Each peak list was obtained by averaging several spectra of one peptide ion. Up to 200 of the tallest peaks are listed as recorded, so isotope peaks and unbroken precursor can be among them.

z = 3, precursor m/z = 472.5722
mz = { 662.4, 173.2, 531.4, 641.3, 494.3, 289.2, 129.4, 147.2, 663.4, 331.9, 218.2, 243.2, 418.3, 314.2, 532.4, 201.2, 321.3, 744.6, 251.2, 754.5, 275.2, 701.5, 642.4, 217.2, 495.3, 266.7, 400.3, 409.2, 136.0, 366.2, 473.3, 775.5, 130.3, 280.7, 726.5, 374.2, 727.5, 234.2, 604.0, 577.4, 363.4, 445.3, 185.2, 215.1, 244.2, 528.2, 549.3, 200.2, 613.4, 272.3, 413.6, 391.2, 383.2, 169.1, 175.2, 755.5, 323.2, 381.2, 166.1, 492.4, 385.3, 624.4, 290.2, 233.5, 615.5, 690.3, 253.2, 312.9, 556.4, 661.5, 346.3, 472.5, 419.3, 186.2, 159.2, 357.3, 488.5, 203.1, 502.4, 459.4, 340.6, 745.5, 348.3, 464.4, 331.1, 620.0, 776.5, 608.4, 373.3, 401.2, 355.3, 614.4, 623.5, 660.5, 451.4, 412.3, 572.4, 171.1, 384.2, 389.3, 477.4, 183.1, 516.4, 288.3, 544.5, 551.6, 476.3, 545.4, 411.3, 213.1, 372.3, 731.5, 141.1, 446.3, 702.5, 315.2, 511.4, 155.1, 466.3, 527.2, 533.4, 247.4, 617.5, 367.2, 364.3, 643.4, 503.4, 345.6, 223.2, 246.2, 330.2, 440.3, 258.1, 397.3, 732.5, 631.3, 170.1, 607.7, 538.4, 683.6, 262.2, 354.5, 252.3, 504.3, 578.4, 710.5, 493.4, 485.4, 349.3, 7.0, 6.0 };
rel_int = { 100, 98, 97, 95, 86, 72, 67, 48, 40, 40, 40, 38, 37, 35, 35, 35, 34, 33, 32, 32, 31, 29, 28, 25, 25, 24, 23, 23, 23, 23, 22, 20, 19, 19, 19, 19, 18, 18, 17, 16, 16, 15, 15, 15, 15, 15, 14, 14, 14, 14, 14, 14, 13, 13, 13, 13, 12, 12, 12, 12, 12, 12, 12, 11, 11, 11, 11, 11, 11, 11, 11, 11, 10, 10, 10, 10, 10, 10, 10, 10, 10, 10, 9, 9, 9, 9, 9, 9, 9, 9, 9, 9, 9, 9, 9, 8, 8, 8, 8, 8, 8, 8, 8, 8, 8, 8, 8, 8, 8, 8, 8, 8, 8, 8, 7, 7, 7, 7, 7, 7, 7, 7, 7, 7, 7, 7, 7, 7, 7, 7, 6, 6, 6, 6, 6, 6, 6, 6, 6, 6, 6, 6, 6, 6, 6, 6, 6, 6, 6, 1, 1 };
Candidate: IHDQM[+15.9949]IMLEAAK
Confidence: 99%
Modified residues: oxidation on M5
Formula: C60H102N16O19S2
Calculated mass: 1414.6949 Da
Intensity explained: 39%
Bond coverage: 10 of 11
Stretches of unproven order: I1-H2
Fragment annotation: y1 147.2; y2-18 200.2; y2 218.2; a2 223.2; b2 251.2; y3-17 272.3; y3 289.2; b5^2 321.3; y6^2 331.9; b3-18 348.3; b3 366.2; b3 13C 367.2; y4-18 400.3; y4 418.3; y4 13C 419.3; b4-18 476.3; b4 494.3; b4 13C 495.3; y5 531.4; y5 13C 532.4; b5 641.3; b5 13C 642.4; y6 662.4; y6 13C 663.4; b6 754.5; b6 13C 755.5; y7 775.5; y7 13C 776.5

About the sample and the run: Species: Zea mays. Dissociation method: HCD. MS2 resolution: low (0.5 m/z tolerance).